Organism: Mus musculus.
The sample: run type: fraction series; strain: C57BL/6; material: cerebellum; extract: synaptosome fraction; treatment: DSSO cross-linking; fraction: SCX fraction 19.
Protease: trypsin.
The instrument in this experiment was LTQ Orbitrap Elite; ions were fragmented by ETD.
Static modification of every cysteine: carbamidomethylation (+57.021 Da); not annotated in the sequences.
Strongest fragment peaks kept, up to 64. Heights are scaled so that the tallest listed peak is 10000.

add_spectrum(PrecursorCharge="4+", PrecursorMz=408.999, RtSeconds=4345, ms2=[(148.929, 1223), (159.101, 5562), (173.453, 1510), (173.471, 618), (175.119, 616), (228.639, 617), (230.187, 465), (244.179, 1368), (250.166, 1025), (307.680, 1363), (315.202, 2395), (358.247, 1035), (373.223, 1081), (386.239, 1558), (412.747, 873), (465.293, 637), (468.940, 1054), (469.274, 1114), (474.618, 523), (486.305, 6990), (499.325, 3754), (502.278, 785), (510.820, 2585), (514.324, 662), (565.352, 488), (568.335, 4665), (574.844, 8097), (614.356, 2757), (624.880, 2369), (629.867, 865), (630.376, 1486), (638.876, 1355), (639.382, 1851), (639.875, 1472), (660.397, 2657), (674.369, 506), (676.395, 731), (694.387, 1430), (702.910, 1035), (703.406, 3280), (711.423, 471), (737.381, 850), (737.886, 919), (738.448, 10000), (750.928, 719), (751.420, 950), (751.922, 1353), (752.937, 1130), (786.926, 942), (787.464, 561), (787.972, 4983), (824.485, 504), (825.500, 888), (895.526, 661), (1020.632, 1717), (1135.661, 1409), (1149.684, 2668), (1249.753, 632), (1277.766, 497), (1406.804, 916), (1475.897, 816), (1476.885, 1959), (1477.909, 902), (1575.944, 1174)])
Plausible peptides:
1. LVQQRPALPDLARR: 99%
Share of listed intensity explained: 66%
Organism: Mus musculus
Neutral mass: 1631.967 Da
Stretches of unproven order: L1-V2, R5-P6, L8-P9
Ion assignments: c13^2 = 738.448; z10^2 = 574.844; c4 = 486.305; z1 = 159.101; c10^2 = 568.335; z4 = 499.325; z5 = 614.356; z10+H = 1149.684; c12^2 = 660.397; c9^2 = 510.820; z2 = 315.202; c11^2 = 624.880; z11^2 iso1 = 639.382; c9 = 1020.632; z3 = 386.239; c10 = 1135.661; z5^2 = 307.680; z11^2 = 638.876; z12^3 iso1 = 469.274; z12^3 = 468.940; c3 = 358.247; z12^2 = 702.910; z4^2 = 250.166; z7+H = 825.500; z7^2 = 412.747; c13 = 1475.897; z8 = 895.526; y1 = 175.119; z7 = 824.485; c2 = 230.187